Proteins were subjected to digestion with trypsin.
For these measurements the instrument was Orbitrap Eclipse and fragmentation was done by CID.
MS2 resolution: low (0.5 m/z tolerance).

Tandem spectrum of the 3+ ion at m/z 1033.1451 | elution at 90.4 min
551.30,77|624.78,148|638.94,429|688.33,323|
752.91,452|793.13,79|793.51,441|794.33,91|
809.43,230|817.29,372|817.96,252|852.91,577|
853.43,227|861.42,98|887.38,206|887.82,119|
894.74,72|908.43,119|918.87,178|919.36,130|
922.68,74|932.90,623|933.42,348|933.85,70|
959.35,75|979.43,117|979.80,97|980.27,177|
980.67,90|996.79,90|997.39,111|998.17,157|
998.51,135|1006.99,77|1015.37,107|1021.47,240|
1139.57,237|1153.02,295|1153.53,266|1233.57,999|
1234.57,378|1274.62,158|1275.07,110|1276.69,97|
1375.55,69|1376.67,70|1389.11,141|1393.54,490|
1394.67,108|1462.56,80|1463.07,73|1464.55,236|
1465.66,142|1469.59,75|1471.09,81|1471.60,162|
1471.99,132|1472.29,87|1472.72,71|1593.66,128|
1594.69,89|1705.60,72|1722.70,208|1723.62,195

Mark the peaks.
* 793.51 = y7
* 908.43 = y8 +D
* 1021.47 = y9 +L
* 1233.57 = y11 +PD
* 1393.54 = y12 +C[+57.0215]
* 1464.55 = y13 +A
* 1593.66 = y14 +E
* 1722.70 = y15 +E
* 980.27 = y17++ +HV
* 551.30 = b2 +[+304.2071]-VF
* 809.43 = b4 +EE
* 922.68 = b5 +L
* 979.43 = b6 +G
* 1139.57 = b7 +C[+57.0215]
* 1276.69 = b8 +H
* 638.94 = b8++
* 688.33 = b9++ +V
* 752.91 = b10++ +E
* 817.29 = b11++ +E
* 852.91 = b12++ +A
* 932.90 = b13++ +C[+57.0215]
* 1153.02 = b17++
* 1389.11 = b22++
* 1462.56 = b23++ +F
* 1376.67 = y12-NH3
* 1705.60 = y15-NH3
* 794.33 = y7 iso1
* 1234.57 = y11 iso1
* 1394.67 = y12 iso1
* 1465.66 = y13 iso1
* 1594.69 = y14 iso1
* 1723.62 = y15 iso1

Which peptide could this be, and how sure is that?
[+304.2071]-VFEELGC[+57.0215]HVEEAC[+57.0215]PDLDGADEVFR - 0.99

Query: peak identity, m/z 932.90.
Peak m/z 932.90 -> b13++: the first 13 residues (VFEELGCHVEEAC), charge 2+.

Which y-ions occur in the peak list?
y7, y8, y9, y11, y12, y13, y14, y15 and y17.